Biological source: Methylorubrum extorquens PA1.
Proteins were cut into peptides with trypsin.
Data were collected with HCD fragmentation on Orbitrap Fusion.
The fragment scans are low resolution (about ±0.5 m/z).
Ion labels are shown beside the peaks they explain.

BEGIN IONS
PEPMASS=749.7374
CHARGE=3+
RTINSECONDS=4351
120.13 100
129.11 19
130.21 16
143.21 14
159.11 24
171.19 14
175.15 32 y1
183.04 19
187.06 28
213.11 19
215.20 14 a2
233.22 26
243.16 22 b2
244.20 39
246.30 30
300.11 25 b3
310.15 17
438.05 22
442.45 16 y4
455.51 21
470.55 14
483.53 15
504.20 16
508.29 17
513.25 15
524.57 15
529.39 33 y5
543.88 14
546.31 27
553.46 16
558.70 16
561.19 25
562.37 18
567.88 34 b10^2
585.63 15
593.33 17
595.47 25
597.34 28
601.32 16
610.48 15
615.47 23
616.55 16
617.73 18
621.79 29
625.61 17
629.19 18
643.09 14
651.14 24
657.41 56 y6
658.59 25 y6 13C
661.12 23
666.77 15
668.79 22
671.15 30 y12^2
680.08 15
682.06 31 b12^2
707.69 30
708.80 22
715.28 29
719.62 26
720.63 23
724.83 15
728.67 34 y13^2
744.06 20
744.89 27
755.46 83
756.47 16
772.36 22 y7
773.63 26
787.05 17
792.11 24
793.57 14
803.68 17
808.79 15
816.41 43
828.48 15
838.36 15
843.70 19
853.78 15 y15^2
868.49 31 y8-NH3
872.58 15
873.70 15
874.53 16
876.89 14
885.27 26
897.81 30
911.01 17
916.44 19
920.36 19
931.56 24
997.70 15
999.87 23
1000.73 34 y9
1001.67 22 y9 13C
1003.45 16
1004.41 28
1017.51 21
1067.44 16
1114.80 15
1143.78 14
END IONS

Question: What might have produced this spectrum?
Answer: IEGLEHLDKVIDIDQSPIGR (99%)

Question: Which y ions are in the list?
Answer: y1, y4, y5, y6, y7, y9, y12, y13 and y15.

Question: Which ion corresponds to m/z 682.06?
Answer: Peak at m/z 682.06, assigned b12^2: the first 12 residues (IEGLEHLDKVID), charge 2+.

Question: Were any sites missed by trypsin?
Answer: 1 left uncut: after K9.

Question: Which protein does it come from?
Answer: UvrABC system protein A (uvrA, A0A2N9ALM6), residues 719 to 738.